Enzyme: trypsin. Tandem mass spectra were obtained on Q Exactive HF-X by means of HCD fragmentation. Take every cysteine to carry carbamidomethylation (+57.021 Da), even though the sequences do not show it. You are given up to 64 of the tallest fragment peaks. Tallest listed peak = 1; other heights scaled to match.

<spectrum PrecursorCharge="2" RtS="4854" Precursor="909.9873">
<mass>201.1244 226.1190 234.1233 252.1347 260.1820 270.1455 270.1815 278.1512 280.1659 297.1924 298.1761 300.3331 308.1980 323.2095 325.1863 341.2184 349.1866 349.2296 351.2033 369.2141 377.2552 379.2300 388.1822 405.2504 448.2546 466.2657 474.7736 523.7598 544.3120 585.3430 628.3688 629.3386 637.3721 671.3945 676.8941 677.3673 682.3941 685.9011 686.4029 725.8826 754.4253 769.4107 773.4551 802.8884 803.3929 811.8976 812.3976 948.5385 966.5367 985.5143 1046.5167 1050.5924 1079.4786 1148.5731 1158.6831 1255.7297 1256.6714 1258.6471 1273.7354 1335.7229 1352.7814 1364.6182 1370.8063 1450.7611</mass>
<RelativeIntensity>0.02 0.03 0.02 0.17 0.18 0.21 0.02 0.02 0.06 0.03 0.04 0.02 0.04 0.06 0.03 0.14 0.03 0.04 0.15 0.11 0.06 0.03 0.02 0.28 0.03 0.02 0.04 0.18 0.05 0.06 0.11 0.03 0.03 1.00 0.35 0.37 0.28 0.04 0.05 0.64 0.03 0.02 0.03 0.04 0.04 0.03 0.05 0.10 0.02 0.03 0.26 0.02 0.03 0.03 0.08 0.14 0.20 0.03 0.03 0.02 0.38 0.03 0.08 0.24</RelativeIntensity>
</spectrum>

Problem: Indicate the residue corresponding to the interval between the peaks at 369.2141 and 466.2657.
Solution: The step is 97.0516; proline (P) has residue mass 97.0528 and matches it.

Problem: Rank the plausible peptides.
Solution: APTVPPPLPPT(ph)PPQPAR(+6), probability 99%

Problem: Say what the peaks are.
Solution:
* 349.2296 = y3
* 671.3945 = y6
* 1046.5167 = y9
* 523.7598 = y9^2+
* 1450.7611 = y13
* 725.8826 = y13^2+
* 270.1455 = b3
* 369.2141 = b4
* 466.2657 = b5
* 773.4551 = b8
* 1148.5731 = b11
* 754.4253 = y7-H3PO4
* 948.5385 = y9-H3PO4
* 474.7736 = y9-H3PO4^2+
* 1158.6831 = y11-H3PO4
* 1255.7297 = y12-H3PO4
* 628.3688 = y12-H3PO4^2+
* 1352.7814 = y13-H3PO4
* 676.8941 = y13-H3PO4^2+
* 252.1347 = b3-H2O
* 351.2033 = b4-H2O
* 448.2546 = b5-H2O
* 1050.5924 = b11-H3PO4
* 341.2184 = a4
* 201.1244 = int TV
* 226.1190 = int PQ
* 280.1659 = int PTV-H2O
* 298.1761 = int PTV
* 308.1980 = int PPL
* 405.2504 = int PPPL

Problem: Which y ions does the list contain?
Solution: y3, y6, y9 and y13.

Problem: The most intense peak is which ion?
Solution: The peak at m/z 671.3945 comes from y6, that is, the last 6 residues (PPQPAR), charge 1+.